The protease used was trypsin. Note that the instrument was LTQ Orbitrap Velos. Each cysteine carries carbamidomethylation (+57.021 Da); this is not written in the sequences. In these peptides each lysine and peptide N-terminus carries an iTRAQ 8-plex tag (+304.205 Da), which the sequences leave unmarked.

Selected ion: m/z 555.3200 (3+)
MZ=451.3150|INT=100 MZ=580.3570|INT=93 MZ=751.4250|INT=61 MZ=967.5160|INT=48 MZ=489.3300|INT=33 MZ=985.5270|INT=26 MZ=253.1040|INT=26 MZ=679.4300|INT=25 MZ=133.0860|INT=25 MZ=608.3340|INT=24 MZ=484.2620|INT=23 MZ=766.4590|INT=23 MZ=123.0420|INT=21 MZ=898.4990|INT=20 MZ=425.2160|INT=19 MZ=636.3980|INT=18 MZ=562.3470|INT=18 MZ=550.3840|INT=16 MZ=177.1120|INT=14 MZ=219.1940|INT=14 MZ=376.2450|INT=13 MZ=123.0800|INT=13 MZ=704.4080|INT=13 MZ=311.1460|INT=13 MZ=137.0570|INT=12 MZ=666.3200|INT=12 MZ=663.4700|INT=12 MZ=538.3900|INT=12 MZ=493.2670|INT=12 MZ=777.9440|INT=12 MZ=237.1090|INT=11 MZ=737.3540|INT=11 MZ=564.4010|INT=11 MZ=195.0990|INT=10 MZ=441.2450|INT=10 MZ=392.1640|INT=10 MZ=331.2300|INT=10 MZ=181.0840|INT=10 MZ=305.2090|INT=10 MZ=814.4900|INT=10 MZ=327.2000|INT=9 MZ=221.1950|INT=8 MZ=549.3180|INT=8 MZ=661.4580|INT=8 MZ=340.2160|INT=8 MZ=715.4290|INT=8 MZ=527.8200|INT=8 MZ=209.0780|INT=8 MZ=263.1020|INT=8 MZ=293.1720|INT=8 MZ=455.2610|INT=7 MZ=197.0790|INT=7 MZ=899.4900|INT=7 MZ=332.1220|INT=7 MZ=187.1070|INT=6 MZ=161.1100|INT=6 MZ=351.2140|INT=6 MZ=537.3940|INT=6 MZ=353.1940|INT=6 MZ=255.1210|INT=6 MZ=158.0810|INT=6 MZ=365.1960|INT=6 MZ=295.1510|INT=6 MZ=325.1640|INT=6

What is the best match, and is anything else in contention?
{"ALFDFSVEK": 0.99}

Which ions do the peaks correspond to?
187.11 [internal-SV]; 263.10 [internal-FD]; 305.21 [cleaved tag]; 340.22 [y3^2]; 376.25 [b1]; 451.32 [y1]; 489.33 [b2]; 549.32 [prec-H2O^3]; 562.35 [y2-H2O]; 580.36 [y2]; 636.40 [b3]; 679.43 [y3]; 751.43 [b4]; 766.46 [y4]; 898.50 [b5]; 967.52 [b6-H2O]; 985.53 [b6]

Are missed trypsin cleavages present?
None present.